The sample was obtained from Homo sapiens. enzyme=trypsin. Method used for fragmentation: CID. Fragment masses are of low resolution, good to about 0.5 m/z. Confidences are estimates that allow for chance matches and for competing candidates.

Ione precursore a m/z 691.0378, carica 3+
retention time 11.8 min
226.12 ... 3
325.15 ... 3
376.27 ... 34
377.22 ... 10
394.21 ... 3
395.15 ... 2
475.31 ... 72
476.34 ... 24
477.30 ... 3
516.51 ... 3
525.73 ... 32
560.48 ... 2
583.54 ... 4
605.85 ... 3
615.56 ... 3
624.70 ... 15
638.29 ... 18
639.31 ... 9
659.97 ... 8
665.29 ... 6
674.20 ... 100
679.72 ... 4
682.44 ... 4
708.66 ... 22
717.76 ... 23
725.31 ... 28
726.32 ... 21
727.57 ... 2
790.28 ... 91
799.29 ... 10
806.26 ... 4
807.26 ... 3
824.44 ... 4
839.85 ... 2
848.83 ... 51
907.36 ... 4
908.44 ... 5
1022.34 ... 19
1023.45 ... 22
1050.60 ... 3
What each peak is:
376.27	y1
475.31	y2
638.29	y3
725.31	y4
824.44	y5
525.73	y7++
806.26	b6
907.36	b7
1022.34	b8
674.20	b11++
717.76	b12++
799.29	b13++
848.83	b14++
790.28	b13-H2O++
708.66	b12-H2O++ or b12-NH3++
377.22	y1 13C
476.34	y2 13C
639.31	y3 13C
Call: (+229.16)-DSSSSLTDPQVSYVK(+229.16) (almost certain, 99%)
Modified residues: a TMT 6/10/11-plex tag on the N-terminus and a TMT 6/10/11-plex tag on K15; Elemental formula: C84[13C]8H149N19[15N]2O32; Calculated monoisotopic mass: 2070.0887 Da; Precursor mass error: +1.4 ppm; Species: Homo sapiens; Residues the ladder does not order: D1-L6, P9-Q10